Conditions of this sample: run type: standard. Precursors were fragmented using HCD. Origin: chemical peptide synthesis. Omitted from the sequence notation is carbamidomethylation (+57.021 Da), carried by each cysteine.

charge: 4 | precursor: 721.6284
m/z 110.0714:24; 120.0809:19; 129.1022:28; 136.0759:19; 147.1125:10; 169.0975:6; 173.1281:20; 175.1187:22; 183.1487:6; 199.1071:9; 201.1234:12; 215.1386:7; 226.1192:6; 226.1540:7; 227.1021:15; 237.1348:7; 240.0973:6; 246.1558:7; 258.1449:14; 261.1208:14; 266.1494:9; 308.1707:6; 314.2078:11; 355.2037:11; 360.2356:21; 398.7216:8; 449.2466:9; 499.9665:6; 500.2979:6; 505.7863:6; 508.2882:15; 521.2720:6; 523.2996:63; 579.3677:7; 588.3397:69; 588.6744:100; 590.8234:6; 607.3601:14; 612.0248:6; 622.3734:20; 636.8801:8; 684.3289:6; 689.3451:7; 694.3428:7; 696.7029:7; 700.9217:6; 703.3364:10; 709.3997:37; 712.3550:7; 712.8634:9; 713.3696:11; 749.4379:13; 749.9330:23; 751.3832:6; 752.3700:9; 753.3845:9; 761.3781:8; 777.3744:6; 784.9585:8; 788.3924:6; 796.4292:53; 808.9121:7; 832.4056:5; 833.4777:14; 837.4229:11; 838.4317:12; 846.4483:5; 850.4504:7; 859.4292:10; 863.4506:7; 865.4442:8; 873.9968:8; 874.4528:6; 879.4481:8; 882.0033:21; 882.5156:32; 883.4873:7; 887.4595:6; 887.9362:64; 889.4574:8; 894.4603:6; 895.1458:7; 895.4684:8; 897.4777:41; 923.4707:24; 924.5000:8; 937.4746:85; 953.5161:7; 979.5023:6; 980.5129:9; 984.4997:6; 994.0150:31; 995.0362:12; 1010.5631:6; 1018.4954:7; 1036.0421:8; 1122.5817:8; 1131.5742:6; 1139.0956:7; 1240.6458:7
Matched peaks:
b17^2	937.47
b16^2	887.94
y4	523.30
y7	796.43
y8	897.48
y6	709.40
b18^2	994.02
imm. H	110.07
y1	175.12
y3	360.24
a2	173.13
y5	622.37
imm. Y	136.08
b5	508.29
b6	607.36
b3	258.14
b2	201.12
y22^3	838.43
internal VLT	314.21
y6^2	355.20
b15^2	859.43
y8^2	449.25
y7^3	266.15
b13-H2O^2	752.37
b13^2	761.38
y7^2	398.72
b21-H2O^2	1122.58
b19-NH3^2	1036.04
internal LT	215.14
b19^3	696.70
y6^3	237.13
y24^3	895.15
y20^2	1139.10
b8	850.45
internal GLH	308.17
b21^2	1131.57
y9	1010.56
y9^2	505.79
Proposed peptides:
#1 SLGLHVNEEEQERPVGVLTSSVYGKR	very strong
Elemental formula: C124H203N37O42
Calculated mass: 2882.4886 Da
Intensity explained: 50%
Measured neutral mass: 2882.484 Da
Residues the ladder does not order: S1-L2, N7-E8, E9-R13, P14-V15, G24-K25